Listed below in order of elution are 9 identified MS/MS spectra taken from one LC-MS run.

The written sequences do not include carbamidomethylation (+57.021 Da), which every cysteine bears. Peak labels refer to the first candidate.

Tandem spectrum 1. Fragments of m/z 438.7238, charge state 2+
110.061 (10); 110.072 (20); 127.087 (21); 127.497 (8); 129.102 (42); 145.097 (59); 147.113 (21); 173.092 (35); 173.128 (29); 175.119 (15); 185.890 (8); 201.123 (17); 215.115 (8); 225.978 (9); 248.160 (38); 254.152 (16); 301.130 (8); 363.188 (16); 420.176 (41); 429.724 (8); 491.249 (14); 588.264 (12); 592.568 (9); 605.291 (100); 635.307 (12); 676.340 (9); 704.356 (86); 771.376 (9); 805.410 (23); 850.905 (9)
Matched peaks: {"y1": 147.113, "y2": 248.160, "y3": 363.188, "y4": 491.249, "y5": 605.291, "y6": 704.356, "y7": 805.410, "b2": 173.092, "y1-H2O": 129.102, "y5-NH3": 588.264, "b3-H2O": 254.152, "a2": 145.097, "p-H2O++": 429.724, "int. TV-CO": 173.128, "int. TV": 201.123}
Interpretation: ATVNQDTK [almost certain, 99%]

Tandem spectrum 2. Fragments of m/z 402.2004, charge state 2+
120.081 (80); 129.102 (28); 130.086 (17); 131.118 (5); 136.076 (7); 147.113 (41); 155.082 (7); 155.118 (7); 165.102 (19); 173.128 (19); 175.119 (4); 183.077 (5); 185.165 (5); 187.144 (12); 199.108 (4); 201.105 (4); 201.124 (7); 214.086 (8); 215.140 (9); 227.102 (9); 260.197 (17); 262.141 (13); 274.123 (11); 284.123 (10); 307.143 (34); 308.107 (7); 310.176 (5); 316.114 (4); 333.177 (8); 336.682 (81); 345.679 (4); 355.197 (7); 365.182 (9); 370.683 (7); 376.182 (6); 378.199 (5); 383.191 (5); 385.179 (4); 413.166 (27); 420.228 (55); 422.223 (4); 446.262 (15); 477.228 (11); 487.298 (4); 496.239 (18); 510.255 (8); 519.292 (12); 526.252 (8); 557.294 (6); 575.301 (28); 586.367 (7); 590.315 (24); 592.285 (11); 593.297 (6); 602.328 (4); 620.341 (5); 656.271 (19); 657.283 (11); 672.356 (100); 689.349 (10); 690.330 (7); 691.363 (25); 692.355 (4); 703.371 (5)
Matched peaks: {"y1": 147.113, "y2": 260.197, "y4": 446.262, "y5": 575.301, "y6": 672.356, "y6++": 336.682, "b6": 657.283, "y1-H2O": 129.102, "y1-NH3": 130.086, "y5-H2O": 557.294, "a2": 201.105, "int. PEG": 284.123, "int. EGE": 316.114, "int. PEGE": 413.166, "int. PEGEI": 526.252}
Interpretation: MPEGEIK [almost certain, 98%]

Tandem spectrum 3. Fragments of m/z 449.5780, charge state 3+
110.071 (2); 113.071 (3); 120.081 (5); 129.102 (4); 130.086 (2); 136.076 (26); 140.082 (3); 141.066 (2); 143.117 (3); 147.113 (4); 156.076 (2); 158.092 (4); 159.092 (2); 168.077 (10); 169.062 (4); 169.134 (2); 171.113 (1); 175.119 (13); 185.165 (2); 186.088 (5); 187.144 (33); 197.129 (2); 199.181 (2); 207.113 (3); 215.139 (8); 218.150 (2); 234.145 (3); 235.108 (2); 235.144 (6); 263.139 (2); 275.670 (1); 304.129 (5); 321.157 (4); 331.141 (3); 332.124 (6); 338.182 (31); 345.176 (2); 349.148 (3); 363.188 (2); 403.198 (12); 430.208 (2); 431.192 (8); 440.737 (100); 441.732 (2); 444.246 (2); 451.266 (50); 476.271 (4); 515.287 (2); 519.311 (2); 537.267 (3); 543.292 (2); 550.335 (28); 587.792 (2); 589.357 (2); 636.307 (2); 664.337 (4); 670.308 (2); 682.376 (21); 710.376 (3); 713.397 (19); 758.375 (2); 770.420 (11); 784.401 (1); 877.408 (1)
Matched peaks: {"y1": 147.113, "y2": 234.145, "y3": 363.188, "y4": 476.271, "y5": 589.357, "b4": 444.246, "b5": 515.287, "b7": 758.375, "y1-H2O": 129.102, "y1-NH3": 130.086, "y3-H2O": 345.176, "y10-H2O++": 543.292}
Interpretation: KDVTANELLESK [highly likely, 90%]
Likely co-fragmented peptide: QGYVIYR (2+, m/z 449.74): y1 175.119, b2 186.088, y2 338.182, y3 451.266, y4 550.335, y5 713.397, y6 770.420

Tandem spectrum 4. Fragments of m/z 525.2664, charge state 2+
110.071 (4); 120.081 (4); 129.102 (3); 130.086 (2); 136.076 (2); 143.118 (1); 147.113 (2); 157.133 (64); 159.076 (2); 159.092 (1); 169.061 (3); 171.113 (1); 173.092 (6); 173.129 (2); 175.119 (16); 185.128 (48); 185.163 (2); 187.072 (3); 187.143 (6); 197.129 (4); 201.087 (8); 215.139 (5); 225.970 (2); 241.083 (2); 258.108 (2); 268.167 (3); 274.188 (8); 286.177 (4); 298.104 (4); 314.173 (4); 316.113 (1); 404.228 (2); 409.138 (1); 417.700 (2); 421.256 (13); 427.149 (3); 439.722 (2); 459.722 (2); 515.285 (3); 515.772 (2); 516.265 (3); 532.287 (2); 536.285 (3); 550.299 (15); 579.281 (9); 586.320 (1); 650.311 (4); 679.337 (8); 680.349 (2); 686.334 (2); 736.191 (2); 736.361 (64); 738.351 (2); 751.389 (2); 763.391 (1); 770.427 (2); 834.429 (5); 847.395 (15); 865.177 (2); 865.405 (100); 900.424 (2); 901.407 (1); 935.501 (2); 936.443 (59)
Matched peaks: {"y1": 175.119, "y2": 274.188, "y3": 421.256, "y4": 550.299, "y5": 679.337, "y6": 736.361, "y7": 865.405, "y8": 936.443, "b2": 185.128, "b3": 314.173, "y3-NH3": 404.228, "y4-H2O": 532.287, "y7-H2O": 847.395, "y8-H2O++": 459.722, "a2": 157.133, "a3": 286.177, "p-H2O++": 516.265, "int. EG-CO": 159.076, "int. EG-H2O": 169.061, "int. AE-CO": 173.092, "int. EG": 187.072, "int. AE": 201.087, "int. AEG": 258.108, "int. EGE-H2O": 298.104, "int. EGE": 316.113, "immonium F": 120.081}
Interpretation: LAEGEEFVR [almost certain, 99%]

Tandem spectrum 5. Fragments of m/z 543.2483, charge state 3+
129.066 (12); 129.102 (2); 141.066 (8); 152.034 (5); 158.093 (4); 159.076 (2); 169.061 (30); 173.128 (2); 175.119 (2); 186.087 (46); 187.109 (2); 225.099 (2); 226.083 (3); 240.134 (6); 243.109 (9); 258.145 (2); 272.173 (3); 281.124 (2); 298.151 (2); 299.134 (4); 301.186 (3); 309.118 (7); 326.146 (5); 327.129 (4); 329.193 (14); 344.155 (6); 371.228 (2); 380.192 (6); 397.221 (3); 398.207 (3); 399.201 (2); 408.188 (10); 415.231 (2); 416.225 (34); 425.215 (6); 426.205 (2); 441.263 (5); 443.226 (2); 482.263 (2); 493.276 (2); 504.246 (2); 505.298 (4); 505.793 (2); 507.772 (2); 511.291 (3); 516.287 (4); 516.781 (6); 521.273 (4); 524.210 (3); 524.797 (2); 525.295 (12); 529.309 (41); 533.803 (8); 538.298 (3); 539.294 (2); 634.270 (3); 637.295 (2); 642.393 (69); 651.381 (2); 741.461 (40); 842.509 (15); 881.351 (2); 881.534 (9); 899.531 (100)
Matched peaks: {"y3": 301.186, "b5": 524.210, "b6": 637.295, "b8": 881.351, "y1-H2O": 129.102, "y2-NH3": 187.109}
Interpretation: AHEGEIEDLDMSPGK [highly likely, 90%]
Likely co-fragmented peptide: GQGTVLLSGPR (2+, m/z 542.81): y1 175.119, b2 186.087, b3 243.109, y2 272.173, y3 329.193, b4 344.155, y4 416.225, b5 443.226, y5 529.309, y6 642.393, y7 741.461, y8 842.509, y9 899.531

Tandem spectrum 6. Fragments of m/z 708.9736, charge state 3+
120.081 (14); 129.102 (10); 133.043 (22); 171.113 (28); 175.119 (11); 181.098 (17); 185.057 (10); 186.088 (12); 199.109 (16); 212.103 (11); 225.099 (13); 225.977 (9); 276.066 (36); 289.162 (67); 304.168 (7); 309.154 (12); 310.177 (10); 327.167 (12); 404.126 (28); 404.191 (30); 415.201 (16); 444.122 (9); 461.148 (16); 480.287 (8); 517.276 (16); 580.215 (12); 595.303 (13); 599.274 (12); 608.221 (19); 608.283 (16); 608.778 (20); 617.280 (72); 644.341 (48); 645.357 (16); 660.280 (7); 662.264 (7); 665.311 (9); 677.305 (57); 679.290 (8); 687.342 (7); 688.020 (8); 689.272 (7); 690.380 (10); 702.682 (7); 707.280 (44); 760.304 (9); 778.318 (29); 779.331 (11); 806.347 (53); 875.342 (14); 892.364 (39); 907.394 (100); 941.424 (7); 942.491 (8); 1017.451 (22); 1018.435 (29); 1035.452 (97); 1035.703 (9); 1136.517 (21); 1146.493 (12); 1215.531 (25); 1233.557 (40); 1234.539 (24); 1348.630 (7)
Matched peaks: {"y1": 175.119, "y2": 289.162, "y3": 404.191, "y4": 517.276, "y5": 677.305, "y6": 806.347, "y7": 907.394, "y8": 1035.452, "y9": 1136.517, "y10": 1233.557, "y10++": 617.280, "b2": 276.066, "b3": 404.126, "b4": 461.148, "b5": 608.221, "b6": 707.280, "b7": 778.318, "b8": 892.364, "y5-NH3": 660.280, "y8-H2O": 1017.451, "y8-NH3": 1018.435, "y10-H2O": 1215.531, "y10-H2O++": 608.283, "y10-NH3++": 608.778, "b4-NH3": 444.122, "b6-H2O": 689.272, "b7-H2O": 760.304, "b8-NH3": 875.342, "a1": 133.043, "a6": 679.290, "int. VA": 171.113, "int. PT-H2O": 181.098, "int. QG": 186.088, "int. PT": 199.109, "int. NP": 212.103, "int. GFV": 304.168, "int. PTQ-H2O": 309.154, "int. PTQ": 327.167, "immonium F": 120.081}
Interpretation: CDQGFVANPTQTECIDNR [almost certain, 99%]

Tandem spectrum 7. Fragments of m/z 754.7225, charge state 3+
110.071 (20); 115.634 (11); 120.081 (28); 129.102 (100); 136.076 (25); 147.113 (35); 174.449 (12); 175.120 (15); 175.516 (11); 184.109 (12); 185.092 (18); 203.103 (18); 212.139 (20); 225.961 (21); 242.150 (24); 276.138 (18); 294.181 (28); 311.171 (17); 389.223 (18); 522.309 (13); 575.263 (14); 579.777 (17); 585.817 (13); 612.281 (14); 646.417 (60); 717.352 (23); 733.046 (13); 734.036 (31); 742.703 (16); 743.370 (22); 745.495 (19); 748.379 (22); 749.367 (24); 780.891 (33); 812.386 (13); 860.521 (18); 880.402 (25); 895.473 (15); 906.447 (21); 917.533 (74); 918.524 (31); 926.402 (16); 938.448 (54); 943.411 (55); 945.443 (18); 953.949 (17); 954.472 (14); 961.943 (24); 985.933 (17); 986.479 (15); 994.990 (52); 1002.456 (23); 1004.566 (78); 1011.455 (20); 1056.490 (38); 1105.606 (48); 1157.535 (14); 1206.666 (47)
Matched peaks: {"y1": 147.113, "y6": 646.417, "y7": 745.495, "y8": 860.521, "y9": 917.533, "y10": 1004.566, "y11": 1105.606, "y12": 1206.666, "b9": 943.411, "b10": 1056.490, "b11": 1157.535, "y1-H2O": 129.102, "y20-NH3++": 1002.456, "b9-NH3": 926.402}
Interpretation: IKDDDNQGGITTSGDVSSLVIK [highly likely, 90%]

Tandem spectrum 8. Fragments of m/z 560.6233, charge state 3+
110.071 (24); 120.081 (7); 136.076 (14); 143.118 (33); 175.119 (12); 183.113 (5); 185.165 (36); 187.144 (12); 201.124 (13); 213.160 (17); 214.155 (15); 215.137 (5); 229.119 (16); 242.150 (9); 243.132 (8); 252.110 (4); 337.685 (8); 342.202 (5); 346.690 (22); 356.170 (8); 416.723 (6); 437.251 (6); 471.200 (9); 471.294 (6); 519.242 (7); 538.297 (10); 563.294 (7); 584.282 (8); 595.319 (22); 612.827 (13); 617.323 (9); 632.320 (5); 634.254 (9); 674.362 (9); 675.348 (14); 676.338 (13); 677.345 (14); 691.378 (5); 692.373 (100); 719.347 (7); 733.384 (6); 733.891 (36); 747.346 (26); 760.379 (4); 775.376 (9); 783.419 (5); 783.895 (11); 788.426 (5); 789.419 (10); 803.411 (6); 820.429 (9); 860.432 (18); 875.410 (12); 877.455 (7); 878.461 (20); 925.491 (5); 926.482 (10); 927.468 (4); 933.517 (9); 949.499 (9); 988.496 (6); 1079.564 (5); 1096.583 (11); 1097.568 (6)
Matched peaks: {"y1": 175.119, "y3": 437.251, "y4": 538.297, "y5": 595.319, "y6": 692.373, "y6++": 346.690, "y7": 820.429, "y8": 933.517, "y9": 1096.583, "y10++": 617.323, "y13++": 783.895, "b2": 229.119, "b5": 584.282, "b6": 747.346, "b7": 860.432, "b8": 988.496, "y6-H2O": 674.362, "y6-NH3": 675.348, "y6-H2O++": 337.685, "y7-NH3": 803.411, "y9-NH3": 1079.564, "y13-NH3++": 775.376, "a2": 201.124, "a6": 719.347, "int. IQ-CO": 214.155, "int. IQ": 242.150, "int. AFH": 356.170, "int. DAFH": 471.200, "immonium H": 110.071, "immonium F": 120.081, "immonium Y": 136.076}
Interpretation: IDAFHYIQPGTVYR [almost certain, 99%]

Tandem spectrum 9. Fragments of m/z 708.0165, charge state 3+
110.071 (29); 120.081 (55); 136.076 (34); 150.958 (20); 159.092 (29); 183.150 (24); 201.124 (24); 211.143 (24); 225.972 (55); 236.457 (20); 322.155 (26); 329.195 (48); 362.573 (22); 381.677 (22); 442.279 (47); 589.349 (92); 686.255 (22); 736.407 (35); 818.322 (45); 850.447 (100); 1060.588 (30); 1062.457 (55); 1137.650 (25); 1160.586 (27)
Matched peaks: {"y3": 329.195, "y4": 442.279, "y5": 589.349, "y6": 736.407, "y7": 850.447, "y9": 1060.588, "b6": 818.322, "b8": 1062.457, "a2": 322.155, "int. PL-CO": 183.150, "int. PL": 211.143, "immonium H": 110.071, "immonium F": 120.081, "immonium Y": 136.076, "immonium W": 159.092}
Interpretation: WYAEHMPFPLNFFLPGR [highly likely, 90%]

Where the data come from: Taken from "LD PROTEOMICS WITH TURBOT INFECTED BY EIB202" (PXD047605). Species sampled: Scophthalmus maximus. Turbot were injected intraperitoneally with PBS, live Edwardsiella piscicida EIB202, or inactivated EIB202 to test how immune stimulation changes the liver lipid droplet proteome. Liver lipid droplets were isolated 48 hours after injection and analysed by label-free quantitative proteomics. Sample conditions: material: liver lipid droplets; time: 48 hours post-injection; treatment: PBS injection (control). Proteins were proteolysed with trypsin. Measured on Q Exactive HF (HCD).